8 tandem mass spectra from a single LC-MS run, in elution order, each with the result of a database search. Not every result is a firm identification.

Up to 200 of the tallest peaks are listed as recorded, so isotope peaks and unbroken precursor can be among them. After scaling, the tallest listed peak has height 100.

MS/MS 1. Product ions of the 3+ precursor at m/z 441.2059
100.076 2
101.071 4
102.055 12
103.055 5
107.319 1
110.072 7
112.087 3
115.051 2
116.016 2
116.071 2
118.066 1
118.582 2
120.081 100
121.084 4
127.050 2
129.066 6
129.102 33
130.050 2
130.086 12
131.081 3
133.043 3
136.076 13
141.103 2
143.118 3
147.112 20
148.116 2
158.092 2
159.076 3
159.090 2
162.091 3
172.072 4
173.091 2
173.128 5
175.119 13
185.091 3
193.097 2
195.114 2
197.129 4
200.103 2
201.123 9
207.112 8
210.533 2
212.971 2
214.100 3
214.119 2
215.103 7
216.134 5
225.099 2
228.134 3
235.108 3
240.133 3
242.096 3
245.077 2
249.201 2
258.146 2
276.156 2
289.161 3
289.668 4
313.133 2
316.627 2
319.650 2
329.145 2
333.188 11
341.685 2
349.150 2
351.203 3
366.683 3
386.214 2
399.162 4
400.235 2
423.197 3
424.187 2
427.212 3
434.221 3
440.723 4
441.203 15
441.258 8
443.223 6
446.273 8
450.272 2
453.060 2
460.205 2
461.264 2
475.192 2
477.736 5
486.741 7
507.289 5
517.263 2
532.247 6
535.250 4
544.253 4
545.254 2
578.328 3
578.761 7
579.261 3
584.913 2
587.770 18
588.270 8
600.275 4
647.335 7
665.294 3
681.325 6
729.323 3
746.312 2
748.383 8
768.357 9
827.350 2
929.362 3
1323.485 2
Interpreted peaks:
147.112,y1 +K
647.335,y6
748.383,y7 +T
443.223,y8^2 +H
486.741,y9^2 +S
544.253,y10^2 +D
587.770,y11^2 +S
235.108,b2 +FS
129.102,y1-H2O
130.086,y1-NH3
434.221,y8-H2O^2
477.736,y9-H2O^2
535.250,y10-H2O^2
578.761,y11-H2O^2
207.112,a2
441.203,precursor^3
131.081,internal TG-CO
159.076,internal TG
214.119,internal NV
225.099,internal SH
102.055,E immonium
110.072,H immonium
120.081,F immonium
121.084,F immonium+i
148.116,y1+i
579.261,y11-H2O^2+i
588.270,y11^2+i
Suggested sequence: FSDSHTGETNVK (99%)
Modifications: none
Elemental formula: C55H84N16O22

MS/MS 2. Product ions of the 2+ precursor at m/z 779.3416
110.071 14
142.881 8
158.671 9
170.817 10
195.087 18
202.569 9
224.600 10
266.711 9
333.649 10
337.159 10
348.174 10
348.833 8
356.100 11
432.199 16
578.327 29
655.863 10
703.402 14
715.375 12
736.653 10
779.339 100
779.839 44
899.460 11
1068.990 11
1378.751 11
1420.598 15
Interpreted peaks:
432.199,y3 +PC(cam)R
1420.598,y14
195.087,b2 +HG
337.159,b4 +AA
779.339,precursor^2
110.071,H immonium
779.839,precursor^2+i
Suggested sequence: HGAASSSENDAVPC(cam)R (75%)

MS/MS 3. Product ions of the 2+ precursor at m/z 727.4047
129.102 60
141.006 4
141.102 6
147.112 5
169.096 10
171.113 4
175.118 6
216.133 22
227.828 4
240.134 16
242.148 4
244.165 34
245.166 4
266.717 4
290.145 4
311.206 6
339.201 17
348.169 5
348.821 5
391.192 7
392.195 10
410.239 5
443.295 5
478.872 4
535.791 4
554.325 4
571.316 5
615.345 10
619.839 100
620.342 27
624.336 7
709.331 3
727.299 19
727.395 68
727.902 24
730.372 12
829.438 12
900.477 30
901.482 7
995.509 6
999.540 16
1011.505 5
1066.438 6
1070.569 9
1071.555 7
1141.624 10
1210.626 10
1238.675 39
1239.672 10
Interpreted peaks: -
Suggested sequence: none found

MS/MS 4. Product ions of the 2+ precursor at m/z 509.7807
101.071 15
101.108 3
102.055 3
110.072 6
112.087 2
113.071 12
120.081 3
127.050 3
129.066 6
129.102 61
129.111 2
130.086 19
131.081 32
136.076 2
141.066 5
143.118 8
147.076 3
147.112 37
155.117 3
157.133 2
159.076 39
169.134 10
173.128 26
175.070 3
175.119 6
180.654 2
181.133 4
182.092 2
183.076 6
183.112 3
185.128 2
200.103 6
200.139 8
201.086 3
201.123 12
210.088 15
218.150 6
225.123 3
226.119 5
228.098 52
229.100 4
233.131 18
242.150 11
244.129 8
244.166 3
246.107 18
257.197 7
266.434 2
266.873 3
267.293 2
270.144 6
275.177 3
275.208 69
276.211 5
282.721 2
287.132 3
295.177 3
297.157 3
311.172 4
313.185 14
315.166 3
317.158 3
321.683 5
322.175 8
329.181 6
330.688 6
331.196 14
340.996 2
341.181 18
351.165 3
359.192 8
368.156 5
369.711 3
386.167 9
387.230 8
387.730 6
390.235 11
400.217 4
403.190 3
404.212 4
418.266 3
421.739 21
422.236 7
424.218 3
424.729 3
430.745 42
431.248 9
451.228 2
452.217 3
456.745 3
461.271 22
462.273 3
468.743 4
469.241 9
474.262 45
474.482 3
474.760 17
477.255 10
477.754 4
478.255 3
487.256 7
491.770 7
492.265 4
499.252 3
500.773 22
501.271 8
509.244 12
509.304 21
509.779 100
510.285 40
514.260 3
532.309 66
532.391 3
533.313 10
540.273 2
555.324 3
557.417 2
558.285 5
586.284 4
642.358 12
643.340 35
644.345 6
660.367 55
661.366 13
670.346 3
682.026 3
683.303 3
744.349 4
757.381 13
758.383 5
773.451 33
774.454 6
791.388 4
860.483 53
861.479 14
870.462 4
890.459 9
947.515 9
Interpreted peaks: -
Suggested sequence: not identified

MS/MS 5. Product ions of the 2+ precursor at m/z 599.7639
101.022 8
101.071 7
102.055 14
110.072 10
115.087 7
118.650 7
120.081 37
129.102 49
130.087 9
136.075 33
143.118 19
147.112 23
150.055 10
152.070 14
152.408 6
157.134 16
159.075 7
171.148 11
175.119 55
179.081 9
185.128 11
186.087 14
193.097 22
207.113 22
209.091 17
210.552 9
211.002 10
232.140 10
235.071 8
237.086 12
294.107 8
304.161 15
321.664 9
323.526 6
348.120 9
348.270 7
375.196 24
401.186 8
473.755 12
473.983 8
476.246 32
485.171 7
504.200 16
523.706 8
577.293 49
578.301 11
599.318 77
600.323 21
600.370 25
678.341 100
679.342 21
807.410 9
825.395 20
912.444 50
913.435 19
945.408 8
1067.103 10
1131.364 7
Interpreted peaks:
175.119,y1 +R
304.161,y2 +E
375.196,y3 +A
476.246,y4 +T
577.293,y5 +T
102.055,E immonium
578.301,y5+i
Suggested sequence: TLC(cam)C(cam)STTAER (80%)

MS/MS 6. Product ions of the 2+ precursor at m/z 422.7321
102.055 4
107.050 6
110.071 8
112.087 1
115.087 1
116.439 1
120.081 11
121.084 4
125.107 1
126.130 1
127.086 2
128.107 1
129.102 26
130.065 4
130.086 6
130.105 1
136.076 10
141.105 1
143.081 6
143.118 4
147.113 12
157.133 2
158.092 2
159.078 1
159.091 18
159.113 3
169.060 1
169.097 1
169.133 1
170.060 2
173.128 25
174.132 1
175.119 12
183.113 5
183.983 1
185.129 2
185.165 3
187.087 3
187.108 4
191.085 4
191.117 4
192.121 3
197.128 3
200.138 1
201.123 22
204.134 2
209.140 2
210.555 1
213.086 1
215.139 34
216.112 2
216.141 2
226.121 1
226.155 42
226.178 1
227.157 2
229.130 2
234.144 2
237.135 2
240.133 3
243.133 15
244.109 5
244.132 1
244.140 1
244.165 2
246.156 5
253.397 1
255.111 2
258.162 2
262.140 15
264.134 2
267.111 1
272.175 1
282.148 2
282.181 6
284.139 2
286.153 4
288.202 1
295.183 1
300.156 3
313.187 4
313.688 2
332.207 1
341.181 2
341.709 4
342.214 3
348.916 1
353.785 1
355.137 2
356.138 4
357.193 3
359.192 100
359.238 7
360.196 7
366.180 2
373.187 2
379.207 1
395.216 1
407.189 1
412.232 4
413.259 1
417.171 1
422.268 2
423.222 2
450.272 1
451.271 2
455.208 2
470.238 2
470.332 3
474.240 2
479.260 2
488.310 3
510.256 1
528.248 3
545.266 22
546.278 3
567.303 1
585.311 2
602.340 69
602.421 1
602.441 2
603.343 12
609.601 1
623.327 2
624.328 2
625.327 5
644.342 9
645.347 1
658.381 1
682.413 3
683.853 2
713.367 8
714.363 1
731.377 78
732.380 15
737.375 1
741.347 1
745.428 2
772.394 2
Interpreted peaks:
262.140,y2 +KD
359.192,y3 +P
545.266,y4 +W
644.342,y5 +V
731.377,y6 +S
201.123,b2 +IS
244.132,y2-H2O
341.181,y3-H2O
528.248,y4-NH3
264.134,y4-H2O^2
713.367,y6-H2O
183.113,b2-H2O
282.181,b3-H2O
173.128,a2
159.113,internal SV-CO
169.097,internal SV-H2O
187.108,internal SV
226.155,internal PK
258.162,internal VW-CO
284.139,internal WP
286.153,internal VW
373.187,internal SVW
412.232,internal WPK
470.238,internal SVWP
159.091,W immonium
174.132,a2+i
227.157,internal PK+i
360.196,y3+i
645.347,y5+i
732.380,y6+i
Suggested sequence: ISVWPKD (90%)
Modifications: none
Elemental formula: C40H61N9O11

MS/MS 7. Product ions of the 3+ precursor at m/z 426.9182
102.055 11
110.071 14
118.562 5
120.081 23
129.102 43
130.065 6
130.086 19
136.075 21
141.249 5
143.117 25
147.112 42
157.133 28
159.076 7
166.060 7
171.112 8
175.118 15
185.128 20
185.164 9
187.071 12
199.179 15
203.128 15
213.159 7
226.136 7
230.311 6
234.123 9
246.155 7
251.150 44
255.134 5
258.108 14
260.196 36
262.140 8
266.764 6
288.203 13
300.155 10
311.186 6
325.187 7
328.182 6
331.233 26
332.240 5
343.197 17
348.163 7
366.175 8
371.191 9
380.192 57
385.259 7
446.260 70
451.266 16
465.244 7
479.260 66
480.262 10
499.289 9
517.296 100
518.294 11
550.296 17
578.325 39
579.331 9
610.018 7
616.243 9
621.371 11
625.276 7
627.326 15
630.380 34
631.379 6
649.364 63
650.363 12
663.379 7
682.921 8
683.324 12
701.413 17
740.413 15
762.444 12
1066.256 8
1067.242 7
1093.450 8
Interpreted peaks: -
Suggested sequence: unidentified

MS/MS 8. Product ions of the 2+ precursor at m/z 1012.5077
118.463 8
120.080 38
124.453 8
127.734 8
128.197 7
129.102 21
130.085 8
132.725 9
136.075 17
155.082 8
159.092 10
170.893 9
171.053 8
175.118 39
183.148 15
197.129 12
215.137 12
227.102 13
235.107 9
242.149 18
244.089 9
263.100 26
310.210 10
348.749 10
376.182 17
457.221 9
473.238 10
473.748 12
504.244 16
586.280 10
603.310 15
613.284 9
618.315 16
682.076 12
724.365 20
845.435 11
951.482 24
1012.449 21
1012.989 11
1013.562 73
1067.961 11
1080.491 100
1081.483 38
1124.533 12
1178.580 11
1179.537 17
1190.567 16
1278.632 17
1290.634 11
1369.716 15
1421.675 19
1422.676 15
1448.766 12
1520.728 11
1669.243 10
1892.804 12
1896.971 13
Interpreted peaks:
724.365,y6
1080.491,y10
1179.537,y11 +V
1421.675,y13 +LE
1520.728,y14 +V
263.100,b2 +DF
376.182,b3 +L
504.244,b4 +Q
603.310,b5 +V
845.435,b7 +LE
129.102,y1-H2O
130.085,y1-NH3
586.280,b5-NH3
235.107,a2
120.080,F immonium
1422.676,y13+i
Suggested sequence: DFLQVLEVPSGDGPFEFK (90%)
Modifications: none
Elemental formula: C95H138N20O29

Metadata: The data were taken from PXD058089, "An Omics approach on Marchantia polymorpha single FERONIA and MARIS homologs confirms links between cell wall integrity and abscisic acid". Origin (species): Marchantia polymorpha. Sample details: run type: fraction series; material: thallus with rhizoids; pooled conditions: Tak-1, Tak-2, Mpfer-1, Mpmri-1; extract: strong cation exchange fractionation; fraction: SCX fraction 7. Proteins were proteolysed with trypsin. Measured on Q Exactive Plus (HCD).